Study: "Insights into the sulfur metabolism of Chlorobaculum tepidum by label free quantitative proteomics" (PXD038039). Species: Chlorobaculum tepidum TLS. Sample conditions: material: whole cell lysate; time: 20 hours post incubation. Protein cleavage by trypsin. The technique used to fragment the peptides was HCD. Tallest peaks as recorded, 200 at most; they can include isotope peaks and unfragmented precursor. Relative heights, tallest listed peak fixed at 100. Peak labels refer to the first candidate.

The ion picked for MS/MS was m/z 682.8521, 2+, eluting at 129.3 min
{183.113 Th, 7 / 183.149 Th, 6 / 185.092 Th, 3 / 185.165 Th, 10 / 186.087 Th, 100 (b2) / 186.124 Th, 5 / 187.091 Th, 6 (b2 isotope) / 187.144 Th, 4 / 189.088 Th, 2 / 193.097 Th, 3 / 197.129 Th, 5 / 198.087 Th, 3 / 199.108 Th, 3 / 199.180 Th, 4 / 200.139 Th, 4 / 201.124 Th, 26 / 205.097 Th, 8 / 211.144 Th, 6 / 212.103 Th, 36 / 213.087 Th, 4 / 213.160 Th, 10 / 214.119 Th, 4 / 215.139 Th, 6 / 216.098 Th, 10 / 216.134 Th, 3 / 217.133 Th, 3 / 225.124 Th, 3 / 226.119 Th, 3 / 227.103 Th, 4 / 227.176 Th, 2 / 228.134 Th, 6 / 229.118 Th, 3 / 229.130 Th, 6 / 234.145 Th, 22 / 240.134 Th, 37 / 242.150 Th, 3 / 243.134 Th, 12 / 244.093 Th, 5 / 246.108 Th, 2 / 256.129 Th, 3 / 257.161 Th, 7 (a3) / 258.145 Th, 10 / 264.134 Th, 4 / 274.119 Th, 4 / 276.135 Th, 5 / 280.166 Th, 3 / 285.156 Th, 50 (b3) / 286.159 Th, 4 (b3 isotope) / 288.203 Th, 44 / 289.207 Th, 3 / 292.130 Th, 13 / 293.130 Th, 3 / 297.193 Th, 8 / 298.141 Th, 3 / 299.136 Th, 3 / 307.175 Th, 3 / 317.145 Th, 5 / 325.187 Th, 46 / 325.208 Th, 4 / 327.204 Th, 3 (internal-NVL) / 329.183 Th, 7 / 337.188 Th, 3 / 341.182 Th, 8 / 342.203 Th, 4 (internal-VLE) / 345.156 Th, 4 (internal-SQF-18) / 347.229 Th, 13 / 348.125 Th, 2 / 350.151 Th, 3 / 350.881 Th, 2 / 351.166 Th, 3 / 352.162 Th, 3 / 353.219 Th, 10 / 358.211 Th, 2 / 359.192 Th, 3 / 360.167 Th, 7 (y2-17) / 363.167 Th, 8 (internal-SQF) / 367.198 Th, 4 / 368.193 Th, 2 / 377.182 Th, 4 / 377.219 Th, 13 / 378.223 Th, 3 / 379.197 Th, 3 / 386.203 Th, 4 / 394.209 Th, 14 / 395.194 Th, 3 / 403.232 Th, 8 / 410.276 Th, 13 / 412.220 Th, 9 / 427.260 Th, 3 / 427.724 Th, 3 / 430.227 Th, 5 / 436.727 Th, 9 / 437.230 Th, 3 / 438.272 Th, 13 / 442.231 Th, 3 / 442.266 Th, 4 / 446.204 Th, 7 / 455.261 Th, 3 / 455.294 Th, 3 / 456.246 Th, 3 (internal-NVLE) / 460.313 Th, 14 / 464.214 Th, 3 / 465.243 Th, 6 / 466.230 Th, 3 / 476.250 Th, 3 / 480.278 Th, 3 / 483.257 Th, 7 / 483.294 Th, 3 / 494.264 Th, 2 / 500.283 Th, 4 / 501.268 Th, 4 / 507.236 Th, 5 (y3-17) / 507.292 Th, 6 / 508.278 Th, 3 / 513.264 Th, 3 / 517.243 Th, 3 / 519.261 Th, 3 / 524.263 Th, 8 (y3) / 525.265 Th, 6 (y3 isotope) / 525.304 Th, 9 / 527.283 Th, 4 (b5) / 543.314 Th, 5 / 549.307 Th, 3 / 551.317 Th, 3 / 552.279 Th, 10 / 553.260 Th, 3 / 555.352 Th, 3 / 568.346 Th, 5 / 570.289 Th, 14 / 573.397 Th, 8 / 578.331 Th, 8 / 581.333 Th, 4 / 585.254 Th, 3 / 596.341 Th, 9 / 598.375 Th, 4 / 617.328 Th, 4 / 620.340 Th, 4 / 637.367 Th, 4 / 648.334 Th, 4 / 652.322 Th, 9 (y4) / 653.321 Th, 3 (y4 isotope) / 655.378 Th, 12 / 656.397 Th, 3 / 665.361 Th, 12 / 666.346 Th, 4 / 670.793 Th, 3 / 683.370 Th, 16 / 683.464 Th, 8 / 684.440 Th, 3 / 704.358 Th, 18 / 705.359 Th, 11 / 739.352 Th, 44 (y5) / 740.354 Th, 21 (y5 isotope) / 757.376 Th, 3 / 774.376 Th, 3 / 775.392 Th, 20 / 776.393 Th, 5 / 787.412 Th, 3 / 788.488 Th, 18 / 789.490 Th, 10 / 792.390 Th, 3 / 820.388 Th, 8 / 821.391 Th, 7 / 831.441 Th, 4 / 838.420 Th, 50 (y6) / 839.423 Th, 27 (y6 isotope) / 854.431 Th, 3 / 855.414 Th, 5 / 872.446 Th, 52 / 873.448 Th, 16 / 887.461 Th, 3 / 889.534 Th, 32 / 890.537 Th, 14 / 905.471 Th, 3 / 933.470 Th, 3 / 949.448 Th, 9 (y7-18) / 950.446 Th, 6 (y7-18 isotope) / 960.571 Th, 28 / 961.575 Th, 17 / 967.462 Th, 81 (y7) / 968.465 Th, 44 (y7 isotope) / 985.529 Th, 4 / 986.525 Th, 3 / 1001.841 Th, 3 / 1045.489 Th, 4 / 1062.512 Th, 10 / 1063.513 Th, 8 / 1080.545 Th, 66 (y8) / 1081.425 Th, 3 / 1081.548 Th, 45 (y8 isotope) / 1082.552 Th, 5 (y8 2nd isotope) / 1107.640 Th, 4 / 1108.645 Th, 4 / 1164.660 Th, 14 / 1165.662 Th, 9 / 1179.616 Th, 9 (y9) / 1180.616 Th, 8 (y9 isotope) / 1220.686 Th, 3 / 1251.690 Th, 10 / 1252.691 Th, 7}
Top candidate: ANVLEVSQFW(+15.99)R
Chance of being right: 0.75
Measured neutral mass: 1363.690 Da